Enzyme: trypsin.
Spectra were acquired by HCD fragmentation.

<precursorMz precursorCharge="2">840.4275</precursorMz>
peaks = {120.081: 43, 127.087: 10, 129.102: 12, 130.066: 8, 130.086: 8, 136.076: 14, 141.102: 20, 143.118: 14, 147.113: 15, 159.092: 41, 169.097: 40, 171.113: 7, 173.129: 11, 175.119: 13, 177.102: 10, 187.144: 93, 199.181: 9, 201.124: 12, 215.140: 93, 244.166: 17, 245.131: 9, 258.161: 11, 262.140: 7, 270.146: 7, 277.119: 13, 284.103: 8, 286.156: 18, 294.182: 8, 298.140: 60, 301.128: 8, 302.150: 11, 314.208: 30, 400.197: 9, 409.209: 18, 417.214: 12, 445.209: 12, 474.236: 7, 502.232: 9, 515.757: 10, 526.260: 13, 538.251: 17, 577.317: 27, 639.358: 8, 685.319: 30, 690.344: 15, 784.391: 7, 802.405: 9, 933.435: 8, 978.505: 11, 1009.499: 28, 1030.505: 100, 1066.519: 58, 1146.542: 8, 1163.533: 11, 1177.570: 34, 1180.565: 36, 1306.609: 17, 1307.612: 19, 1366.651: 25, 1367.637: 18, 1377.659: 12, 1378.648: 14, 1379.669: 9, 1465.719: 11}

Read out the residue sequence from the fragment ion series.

The precursor sits at m/z 840.4275 with charge 2+, so the neutral mass is 1678.840 Da.

y series read C-terminus first; origin at water plus a proton (19.018):
y1 147.113: +128.095 = K
y2 262.140: +115.027 = D
y3 409.209: +147.069 = F
y4 538.251: +129.042 = E
y5 685.319: +147.068 = F
y6 784.391: +99.072 = V
y ion 1009.499: +225.108 = tentatively P + Q, order unknown
y ion 1066.519: +57.020 = G
y ion 1180.565: +114.046 = N
y ion 1366.651: +186.086 = W
y ion 1465.719: +99.068 = V
Between the last y ion and the whole peptide (MH+): 214.13 = tentatively L/I + T, order unknown

b series, reading in from the N-terminus, initial value a proton (1.007):
b2 215.140: +214.133 = tentatively L/I + T, order unknown
b3 314.208: +99.068 = V

So far the sequence reads {214.133}VWNG{225.108}VFEFDK, with masses in place of the unread parts.

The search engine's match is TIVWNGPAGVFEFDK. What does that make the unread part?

214.133 Da is TI, whose residues add up to 214.132.
225.108 Da is PAG, whose residues add up to 225.111.
The whole peptide comes to 1678.836 Da, against 1678.840 measured.

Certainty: 0.99
Fragment annotation:
* 147.11 = y1
* 262.14 = y2
* 409.21 = y3
* 538.25 = y4
* 685.32 = y5
* 784.39 = y6
* 1009.50 = y9
* 1066.52 = y10
* 1180.57 = y11
* 1366.65 = y12
* 1465.72 = y13
* 215.14 = b2
* 314.21 = b3
* 129.10 = y1-H2O
* 130.09 = y1-NH3
* 1163.53 = y11-NH3
* 978.51 = b10-NH3
* 187.14 = a2
* 141.10 = int(PA-CO)
* 169.10 = int(PA)
* 258.16 = int(VW-CO)
* 277.12 = int(FE)
* 286.16 = int(VW)
* 301.13 = int(WN)
* 400.20 = int(VWN)
* 120.08 = imm. F
* 159.09 = imm. W
Probable second peptide in the scan: GFPAEFPMYLSYTR (2+, m/z 839.90): y1 175.12, b3 302.15, b5 502.23, y4 526.26, y6 802.41, y8 1030.51, y9 1177.57, y10 1306.61, y11 1377.66